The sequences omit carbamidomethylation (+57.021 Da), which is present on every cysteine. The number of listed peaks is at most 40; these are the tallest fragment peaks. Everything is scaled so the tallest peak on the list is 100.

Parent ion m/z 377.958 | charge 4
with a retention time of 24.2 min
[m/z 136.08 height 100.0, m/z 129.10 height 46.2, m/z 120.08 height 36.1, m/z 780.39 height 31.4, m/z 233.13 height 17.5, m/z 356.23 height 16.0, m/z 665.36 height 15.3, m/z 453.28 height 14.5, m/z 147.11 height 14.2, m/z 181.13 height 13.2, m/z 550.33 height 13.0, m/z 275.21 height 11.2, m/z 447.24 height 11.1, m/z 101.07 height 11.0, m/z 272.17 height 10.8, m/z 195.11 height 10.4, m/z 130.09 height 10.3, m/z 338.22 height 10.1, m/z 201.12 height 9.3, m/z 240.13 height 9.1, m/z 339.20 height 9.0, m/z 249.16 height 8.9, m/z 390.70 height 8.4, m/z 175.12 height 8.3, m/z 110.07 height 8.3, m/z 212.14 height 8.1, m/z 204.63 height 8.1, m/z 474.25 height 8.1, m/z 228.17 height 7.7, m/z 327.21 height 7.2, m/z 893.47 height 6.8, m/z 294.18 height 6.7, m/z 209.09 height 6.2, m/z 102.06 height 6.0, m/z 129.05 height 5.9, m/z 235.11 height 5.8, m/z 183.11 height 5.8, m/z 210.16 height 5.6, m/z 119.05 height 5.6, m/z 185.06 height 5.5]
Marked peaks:
101.07 → immonium Q
120.08 → immonium F
129.10 → y1-18
130.09 → y1-17
136.08 → immonium Y
147.11 → y1
210.16 → b2-18
228.17 → b2
275.21 → y2
338.22 → b3-18
339.20 → b3-17
356.23 → b3
390.70 → y6^2+
447.24 → y7^2+
453.28 → b4
550.33 → y4
665.36 → y5
780.39 → y6
893.47 → y7
Match: KVQPYLDDFQKK
Certainty: 99%
Modified residues: none; Theoretical neutral mass: 1507.8035 Da; Source protein: Apolipoprotein A-I (APOA1, P02647)

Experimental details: Organism: Homo sapiens. Sample details: material: high density lipoprotein (HDL) particles; clinical group: healthy control; fraction: SCX salt step 100 mM; method: 2D SCX/RP LC-MS/MS, Q Exactive. Which fragmentation method? HCD.